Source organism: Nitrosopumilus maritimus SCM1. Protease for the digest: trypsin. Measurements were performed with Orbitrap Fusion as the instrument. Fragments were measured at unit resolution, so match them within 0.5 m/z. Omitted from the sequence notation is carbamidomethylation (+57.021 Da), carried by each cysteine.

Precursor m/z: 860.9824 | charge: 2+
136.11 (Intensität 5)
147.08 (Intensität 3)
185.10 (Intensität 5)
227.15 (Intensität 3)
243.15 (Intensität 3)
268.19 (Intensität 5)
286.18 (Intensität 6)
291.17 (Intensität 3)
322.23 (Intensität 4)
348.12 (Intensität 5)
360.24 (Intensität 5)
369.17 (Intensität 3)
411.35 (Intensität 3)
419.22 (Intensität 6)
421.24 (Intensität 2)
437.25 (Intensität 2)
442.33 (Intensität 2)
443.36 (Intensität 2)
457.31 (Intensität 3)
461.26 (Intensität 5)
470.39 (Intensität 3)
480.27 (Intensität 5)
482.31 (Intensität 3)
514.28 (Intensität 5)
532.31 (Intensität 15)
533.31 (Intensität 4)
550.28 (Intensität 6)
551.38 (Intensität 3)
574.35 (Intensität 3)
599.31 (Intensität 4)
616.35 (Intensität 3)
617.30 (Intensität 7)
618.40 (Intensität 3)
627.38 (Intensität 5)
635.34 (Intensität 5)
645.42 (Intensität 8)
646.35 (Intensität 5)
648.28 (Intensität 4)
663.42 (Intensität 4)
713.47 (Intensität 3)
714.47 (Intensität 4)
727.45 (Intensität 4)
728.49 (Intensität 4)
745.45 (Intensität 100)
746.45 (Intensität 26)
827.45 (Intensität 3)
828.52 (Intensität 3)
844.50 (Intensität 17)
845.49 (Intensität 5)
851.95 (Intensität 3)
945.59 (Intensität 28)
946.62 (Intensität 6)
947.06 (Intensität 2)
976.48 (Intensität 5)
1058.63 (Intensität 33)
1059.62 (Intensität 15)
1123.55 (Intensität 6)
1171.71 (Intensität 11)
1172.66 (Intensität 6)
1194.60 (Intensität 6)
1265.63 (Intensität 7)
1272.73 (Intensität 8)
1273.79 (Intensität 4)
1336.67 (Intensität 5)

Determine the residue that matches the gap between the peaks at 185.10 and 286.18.
Measured gap 101.08 versus residue mass 101.05: a match to threonine (T).

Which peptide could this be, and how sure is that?
  IATYTIITVPPAGFEK: almost certain

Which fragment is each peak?
y7 = 745.45; y10 = 1058.63; y9 = 945.59; y7 isotope = 746.45; y8 = 844.50; y10 isotope = 1059.62; b5-H2O = 532.31; y11 = 1171.71; b6-H2O = 645.42; y12 = 1272.73; b3 = 286.18; y9 isotope = 946.62; y11 isotope = 1172.66; b5 = 550.28; y8 isotope = 845.49; immonium Y = 136.11; b2 = 185.10; b3-H2O = 268.19; b9 = 976.48; a6 = 635.34; y4 = 480.27; y12 isotope = 1273.79; y7-H2O = 727.45; b6 = 663.42; y6 = 648.28; y8-NH3 = 827.45; y1 = 147.08; a4 = 421.24